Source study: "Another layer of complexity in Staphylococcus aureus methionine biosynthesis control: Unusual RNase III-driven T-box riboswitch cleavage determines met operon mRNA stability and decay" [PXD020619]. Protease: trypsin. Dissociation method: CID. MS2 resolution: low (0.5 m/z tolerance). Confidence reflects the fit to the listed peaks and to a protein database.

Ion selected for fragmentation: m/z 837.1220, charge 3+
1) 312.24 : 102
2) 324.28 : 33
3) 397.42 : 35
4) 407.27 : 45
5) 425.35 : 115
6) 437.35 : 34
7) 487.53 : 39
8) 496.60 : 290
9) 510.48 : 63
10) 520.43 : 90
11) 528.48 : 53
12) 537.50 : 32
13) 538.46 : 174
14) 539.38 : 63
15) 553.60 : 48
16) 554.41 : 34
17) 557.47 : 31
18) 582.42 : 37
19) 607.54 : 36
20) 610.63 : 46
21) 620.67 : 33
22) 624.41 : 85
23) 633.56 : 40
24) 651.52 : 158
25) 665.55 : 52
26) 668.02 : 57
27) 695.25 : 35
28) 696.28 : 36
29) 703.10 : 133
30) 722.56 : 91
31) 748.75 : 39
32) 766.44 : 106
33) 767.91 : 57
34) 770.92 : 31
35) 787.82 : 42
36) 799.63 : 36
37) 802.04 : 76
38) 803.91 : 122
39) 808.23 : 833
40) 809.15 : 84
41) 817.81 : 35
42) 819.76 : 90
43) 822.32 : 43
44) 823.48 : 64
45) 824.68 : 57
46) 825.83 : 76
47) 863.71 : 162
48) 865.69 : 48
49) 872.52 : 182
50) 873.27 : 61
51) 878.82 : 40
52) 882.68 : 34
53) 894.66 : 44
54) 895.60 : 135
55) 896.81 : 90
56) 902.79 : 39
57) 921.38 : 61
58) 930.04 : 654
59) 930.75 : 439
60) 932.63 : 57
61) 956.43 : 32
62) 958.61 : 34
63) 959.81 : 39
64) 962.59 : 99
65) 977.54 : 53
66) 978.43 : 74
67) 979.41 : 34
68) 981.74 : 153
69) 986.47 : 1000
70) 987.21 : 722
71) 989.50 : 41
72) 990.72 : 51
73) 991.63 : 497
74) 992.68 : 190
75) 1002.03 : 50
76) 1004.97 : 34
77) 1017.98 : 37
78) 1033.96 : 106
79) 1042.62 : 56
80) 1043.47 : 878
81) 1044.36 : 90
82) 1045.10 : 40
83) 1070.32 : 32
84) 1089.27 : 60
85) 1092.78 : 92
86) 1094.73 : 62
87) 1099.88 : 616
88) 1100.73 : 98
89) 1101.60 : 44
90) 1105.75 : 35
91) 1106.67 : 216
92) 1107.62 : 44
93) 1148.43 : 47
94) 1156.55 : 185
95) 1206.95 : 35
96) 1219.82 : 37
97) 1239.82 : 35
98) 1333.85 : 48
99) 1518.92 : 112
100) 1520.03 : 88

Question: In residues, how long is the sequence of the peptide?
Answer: Peptide length = 23 residues.

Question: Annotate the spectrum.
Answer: b3 at 312.24, b4 at 425.35, y9²⁺ at 496.60, b5-H2O at 520.43, y4 at 528.48, b5 at 538.46, b5 isotope at 539.38, b6-H2O at 633.56, b6 at 651.52, y5 at 665.55, y13²⁺ at 703.10, y6 at 722.56, b7 at 766.44, y22³⁺ at 803.91, y15²⁺ at 808.23, y7 at 823.48, y16-H2O²⁺ at 863.71, y16²⁺ at 872.52, b8 at 895.60, y17²⁺ at 930.04, y18²⁺ at 986.47, y9 at 991.63, y19²⁺ at 1043.47, y20²⁺ at 1099.88, b10 at 1105.75, y10 or b21²⁺ at 1106.67, y21²⁺ at 1156.55, y11 at 1219.82, y12 at 1333.85, b14 at 1518.92, b14 isotope at 1520.03

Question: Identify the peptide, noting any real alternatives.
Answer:
* TPILILDEPLANLDPATGHETLR[Label:13C(6)15N(4)] | 0.99

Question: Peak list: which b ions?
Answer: b3, b4, b5, b6, b7, b8, b10 and b14.